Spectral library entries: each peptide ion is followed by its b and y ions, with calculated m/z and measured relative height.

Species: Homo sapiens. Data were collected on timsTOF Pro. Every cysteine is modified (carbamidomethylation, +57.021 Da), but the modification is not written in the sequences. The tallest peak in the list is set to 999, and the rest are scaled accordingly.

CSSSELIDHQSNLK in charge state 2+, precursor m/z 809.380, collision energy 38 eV
248.0699	645	b2
260.1969	677	y2
335.1020	593	b3
374.2398	552	y3
422.1340	666	b4
461.2718	999	y4
551.1766	697	b5
589.3304	812	y5
664.2607	385	b6
726.3893	520	y6
841.4163	739	y7
892.3716	562	b8
954.5003	624	y8
1029.4305	489	b9
1067.5844	406	y9
1157.4891	416	b10
1196.6270	260	y10
1283.6591	406	y11
1358.5641	156	b12
1471.6482	562	b13

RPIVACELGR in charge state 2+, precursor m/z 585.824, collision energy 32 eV
345.2245	801	y3
466.3136	999	b4
537.3508	279	b5
634.2977	453	y5
697.3814	465	b6
705.3348	290	y6
804.4033	279	y7
826.4240	488	b7
917.4873	116	y8
939.5081	279	b8
996.5295	453	b9
1014.5401	500	y9

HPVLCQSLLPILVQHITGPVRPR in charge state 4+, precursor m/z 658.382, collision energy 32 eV
235.1190	309	b2
272.1717	403	y2
304.1547	314	b5²⁺
334.1874	125	b3
368.1840	481	b6²⁺
411.7000	486	b7²⁺
447.2714	282	b4
448.2773	586	y8²⁺
516.8067	586	y9²⁺
524.7841	188	b9²⁺
527.3412	141	y4
573.3104	424	b10²⁺
580.8360	366	y10²⁺
607.3021	445	b5
624.3940	241	y5
630.3702	466	y11²⁺
681.4155	136	y6
686.3945	309	b12²⁺
686.9122	669	y12²⁺
735.3607	293	b6
743.4543	596	y13²⁺
782.4631	146	y7
791.9807	999	y14²⁺
822.3927	476	b7
848.5226	455	y15²⁺
895.5472	58	y8
905.0647	214	y16²⁺
935.4767	167	b8
1012.6100	209	y18²⁺
1032.6061	361	y9
1048.5608	68	b9
1092.6254	288	y19²⁺

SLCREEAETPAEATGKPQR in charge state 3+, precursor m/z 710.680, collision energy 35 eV
343.7008	141	y6²⁺
361.1540	286	b3
379.2194	150	y7²⁺
388.1738	200	b6²⁺
400.2303	286	y3
423.6924	318	b7²⁺
443.7407	345	y8²⁺
479.2592	363	y9²⁺
488.2137	831	b8²⁺
517.2551	259	b4
527.7856	999	y10²⁺
528.3253	182	y4
538.7375	95	b9²⁺
578.3094	227	y11²⁺
585.3467	300	y5
587.2639	141	b10²⁺
622.7824	209	b11²⁺
646.2977	64	b5
686.3944	568	y6
687.3037	191	b12²⁺
722.8223	254	b13²⁺
742.8706	295	y14²⁺
757.4315	436	y7
773.3461	227	b14²⁺
775.3403	54	b6
807.3919	241	y15²⁺
846.3774	209	b7
886.4741	327	y8
914.4307	204	b17²⁺
957.5112	159	y9
975.4200	300	b8
1054.5640	45	y10
1076.4677	304	b9
1155.6117	259	y11

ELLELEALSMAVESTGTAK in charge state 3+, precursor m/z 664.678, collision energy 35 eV
347.1743	676	y7²⁺
356.2180	323	b3
376.2191	484	y4
477.2668	212	y5
485.2606	605	b4
564.2988	565	y6
598.3447	424	b5
633.3239	232	y13²⁺
693.3414	999	y7
727.3873	293	b6
754.3873	272	y15²⁺
792.4098	888	y8
798.4244	252	b7
863.4469	535	y9
911.5084	565	b8
994.4874	242	y10
998.5405	121	b9
1081.5194	222	y11
1200.6180	272	b11
1428.7290	111	b13

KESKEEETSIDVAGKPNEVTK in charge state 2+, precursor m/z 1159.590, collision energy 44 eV
473.2718	511	b4
476.2715	767	y4
687.3672	651	y6
815.4622	859	y7
860.3996	232	b7
1042.5891	999	y10
1161.5634	883	b10
1446.6958	279	b13
1458.7799	511	y14

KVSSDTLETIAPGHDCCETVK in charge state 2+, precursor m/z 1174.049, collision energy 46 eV
402.2347	262	b4
517.2617	690	b5
731.3934	547	b7
1074.5677	999	b10
1105.4401	238	y9
1145.6049	571	b11
1202.4929	928	y10
1273.5300	238	y11

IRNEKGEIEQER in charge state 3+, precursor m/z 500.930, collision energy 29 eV
270.1924	999	b2
349.7008	859	b6²⁺
384.2354	197	b3
414.2221	957	b7²⁺
432.2201	929	y3
513.2780	605	b4
561.2627	605	y4
641.3729	535	b5
674.3468	619	y5
698.3944	872	b6
803.3893	915	y6
827.4370	450	b7
860.4108	844	y7

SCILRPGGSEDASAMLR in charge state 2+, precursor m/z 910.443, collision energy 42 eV
248.0699	559	b2
361.1540	290	b3
474.2381	269	b4
490.2806	236	y4
577.3126	644	y5
630.3392	236	b5
648.3497	999	y6
727.3920	408	b6
763.3767	107	y7
841.4349	215	b8
892.4193	870	y8
1057.5095	247	b10
1093.4943	269	y11
1172.5365	365	b11
1190.5470	226	y12

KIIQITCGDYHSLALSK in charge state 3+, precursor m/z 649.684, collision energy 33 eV
234.1448	407	y2
242.1863	318	b2
347.2289	212	y3
355.2704	804	b3
378.2242	583	y7²⁺
418.2660	530	y4
459.7558	999	y8²⁺
483.3289	345	b4
515.2735	195	b9²⁺
531.3501	548	y5
545.7800	610	y10²⁺
596.4130	477	b5
618.3821	521	y6
625.7953	442	y11²⁺
665.3347	460	b11²⁺
676.3192	725	y12²⁺
697.4607	203	b6
708.8506	557	b12²⁺
732.8612	433	y13²⁺
755.4410	495	y7
765.3927	575	b13²⁺
796.8905	88	y14²⁺
800.9113	539	b14²⁺
853.4326	831	y15²⁺
857.4532	486	b15²⁺
857.4913	239	b7
909.9745	575	y16²⁺
918.5043	88	y8
1029.5398	212	b9
1033.5312	177	y9
1090.5527	177	y10
1192.6030	283	b10
1250.5834	88	y11
1351.6311	221	y12